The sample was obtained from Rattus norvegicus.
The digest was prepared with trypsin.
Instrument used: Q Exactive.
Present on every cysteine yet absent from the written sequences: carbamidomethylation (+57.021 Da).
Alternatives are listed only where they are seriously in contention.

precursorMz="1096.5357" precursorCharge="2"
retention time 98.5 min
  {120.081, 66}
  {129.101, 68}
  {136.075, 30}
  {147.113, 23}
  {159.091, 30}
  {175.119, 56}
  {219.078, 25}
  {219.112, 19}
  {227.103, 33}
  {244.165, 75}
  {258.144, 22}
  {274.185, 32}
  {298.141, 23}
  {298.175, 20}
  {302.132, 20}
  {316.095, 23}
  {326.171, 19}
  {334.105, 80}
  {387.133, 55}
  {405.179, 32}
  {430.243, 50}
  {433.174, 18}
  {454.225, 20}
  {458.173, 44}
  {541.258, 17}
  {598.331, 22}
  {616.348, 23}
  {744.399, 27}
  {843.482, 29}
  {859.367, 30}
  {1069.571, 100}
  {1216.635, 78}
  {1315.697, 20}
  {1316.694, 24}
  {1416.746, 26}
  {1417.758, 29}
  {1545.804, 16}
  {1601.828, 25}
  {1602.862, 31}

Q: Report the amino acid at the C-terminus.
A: K, that is, lysine.

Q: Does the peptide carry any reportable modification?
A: No.

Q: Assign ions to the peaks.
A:
ion	m/z
y10	1069.571
b3	334.105
y11	1216.635
y2	244.165
y1-18	129.101
imm(F)	120.081
y3	430.243
internal PE	227.103
a4	405.179
imm(W)	159.091
b10-18	859.367
y13 M+1	1417.758
y8	843.482
y7	744.399
y13	1416.746
y16	1601.828
b2	219.078
y12 M+1	1316.694
y5	616.348
b3-18	316.095
y1	147.113
y5-18	598.331
internal VSA	258.144
y12	1315.697
internal SDV	302.132
internal PEVGA	454.225
internal PEV	326.171
b4	433.174
internal PEVGAS	541.258

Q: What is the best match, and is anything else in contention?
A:
- MSDVSAGGATVFPEVGASVWPK - 99%

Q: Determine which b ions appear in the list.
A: b2, b3 and b4.

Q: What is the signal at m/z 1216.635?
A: m/z 1216.635 is assigned as y11, that is, the last 11 residues (FPEVGASVWPK), charge 1+.

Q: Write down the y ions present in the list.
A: y1, y2, y3, y5, y7, y8, y10, y11, y12, y13 and y16.

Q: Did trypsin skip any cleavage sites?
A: No missed cleavages.